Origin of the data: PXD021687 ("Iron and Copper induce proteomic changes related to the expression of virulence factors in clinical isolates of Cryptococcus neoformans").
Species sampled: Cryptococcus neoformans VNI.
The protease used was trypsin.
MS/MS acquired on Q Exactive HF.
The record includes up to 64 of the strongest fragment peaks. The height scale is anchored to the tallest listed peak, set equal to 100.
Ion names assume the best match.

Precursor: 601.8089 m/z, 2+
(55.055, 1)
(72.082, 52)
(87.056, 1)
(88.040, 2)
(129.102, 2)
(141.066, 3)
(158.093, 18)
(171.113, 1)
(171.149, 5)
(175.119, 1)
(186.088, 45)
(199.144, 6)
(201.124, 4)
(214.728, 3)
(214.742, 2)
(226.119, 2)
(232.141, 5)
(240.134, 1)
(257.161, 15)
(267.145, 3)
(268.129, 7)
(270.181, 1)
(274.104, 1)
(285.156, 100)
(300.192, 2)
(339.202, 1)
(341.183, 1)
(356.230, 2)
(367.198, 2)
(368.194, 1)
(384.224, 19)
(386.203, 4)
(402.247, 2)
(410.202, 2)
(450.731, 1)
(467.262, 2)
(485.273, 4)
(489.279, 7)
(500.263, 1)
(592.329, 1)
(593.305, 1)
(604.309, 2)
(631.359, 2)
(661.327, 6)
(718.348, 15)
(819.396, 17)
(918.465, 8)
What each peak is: 175.119 -> y1 +R, 232.141 -> y2 +G, 402.247 -> y4 +GI, 489.279 -> y5 +S, 604.309 -> y6 +D, 661.327 -> y7 +G, 718.348 -> y8 +G, 819.396 -> y9 +T, 410.202 -> y9^2, 918.465 -> y10 +V, 186.088 -> b2 +NA, 285.156 -> b3 +V, 384.224 -> b4 +V, 485.273 -> b5 +T, 450.731 -> y10-18^2, 500.263 -> y11-18^2, 267.145 -> b3-18, 268.129 -> b3-17, 367.198 -> b4-17, 467.262 -> b5-18, 87.056 -> a1, 158.093 -> a2, 257.161 -> a3, 356.230 -> a4, 171.113 -> int. AV, 171.149 -> int. VV-28, 199.144 -> int. VV, 201.124 -> int. VT, 270.181 -> int. AVV, 300.192 -> int. VVT, 72.082 -> immonium V, 88.040 -> immonium D
Best candidate: NAVVTGGDSGIGR (near certain)
Monoisotopic mass: 1201.6051 Da
Error: -1.6 ppm
Explained intensity: 93%
Cleavages seen: 10 of 12
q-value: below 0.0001
Source protein: Glucose and ribitol dehydrogenase (CNAG_00984, J9VLN0)
Protein positions: 60-72
Taxon: Cryptococcus neoformans
Order not fixed by the main ion series: N1-A2, G10-I11